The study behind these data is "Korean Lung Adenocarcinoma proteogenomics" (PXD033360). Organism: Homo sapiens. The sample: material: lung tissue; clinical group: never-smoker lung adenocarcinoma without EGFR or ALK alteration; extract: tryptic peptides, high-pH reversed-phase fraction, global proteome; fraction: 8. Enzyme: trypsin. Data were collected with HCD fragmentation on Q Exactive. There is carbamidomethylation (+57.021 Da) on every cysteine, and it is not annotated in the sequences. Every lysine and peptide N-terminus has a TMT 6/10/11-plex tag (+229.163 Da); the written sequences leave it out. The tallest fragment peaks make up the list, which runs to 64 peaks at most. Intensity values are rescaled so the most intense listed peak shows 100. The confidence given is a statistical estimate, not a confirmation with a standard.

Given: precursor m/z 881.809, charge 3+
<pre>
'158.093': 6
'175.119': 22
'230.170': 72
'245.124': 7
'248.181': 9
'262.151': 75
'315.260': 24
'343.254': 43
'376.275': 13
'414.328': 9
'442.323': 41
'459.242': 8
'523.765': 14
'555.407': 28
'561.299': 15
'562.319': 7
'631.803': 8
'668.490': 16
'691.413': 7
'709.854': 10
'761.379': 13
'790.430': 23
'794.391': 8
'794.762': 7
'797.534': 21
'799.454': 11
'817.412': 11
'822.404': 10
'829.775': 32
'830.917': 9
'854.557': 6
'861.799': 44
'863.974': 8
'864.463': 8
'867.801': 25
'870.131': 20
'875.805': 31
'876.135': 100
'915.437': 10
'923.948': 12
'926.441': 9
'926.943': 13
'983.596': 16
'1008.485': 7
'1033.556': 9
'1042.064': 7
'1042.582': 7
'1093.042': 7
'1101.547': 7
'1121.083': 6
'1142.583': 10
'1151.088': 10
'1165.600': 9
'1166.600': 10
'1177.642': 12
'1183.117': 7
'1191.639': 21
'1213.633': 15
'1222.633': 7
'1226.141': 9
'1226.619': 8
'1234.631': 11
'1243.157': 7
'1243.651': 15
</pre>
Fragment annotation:
m/z 158.093: y1-NH3
m/z 175.119: y1
m/z 230.170: cleaved tag
m/z 245.124: y2-NH3
m/z 262.151: y2
m/z 315.260: a1
m/z 343.254: b1
m/z 414.328: a2
m/z 442.323: b2
m/z 459.242: y8++
m/z 523.765: y9++
m/z 555.407: b3
m/z 561.299: y5
m/z 631.803: y11++
m/z 668.490: b4
m/z 691.413: b10++
m/z 709.854: y12++
m/z 761.379: y7
m/z 797.534: b5
m/z 799.454: b12++
m/z 822.404: y14-NH3++
m/z 830.917: y14++
m/z 854.557: b6
m/z 863.974: b13++
m/z 875.805: prec-H2O+++
m/z 876.135: prec-NH3+++
m/z 915.437: y16-NH3++
m/z 923.948: y16++
m/z 983.596: b7
m/z 1033.556: b16-NH3++
m/z 1042.064: b16++
m/z 1093.042: y19-NH3++
m/z 1101.547: y19++
m/z 1142.583: y20-NH3++
m/z 1151.088: y20++
m/z 1183.117: b19-NH3++
m/z 1191.639: b19++
m/z 1226.141: b20-H2O++
Likeliest peptide: LVILEGELERSEERAEVAESR
Match confidence: near certain, 99%
Chemical formula: C109[13C]4H192N31[15N]O40 | Calculated monoisotopic mass: 2642.4078 Da | Explained intensity: 68% | Bond coverage: 15 of 20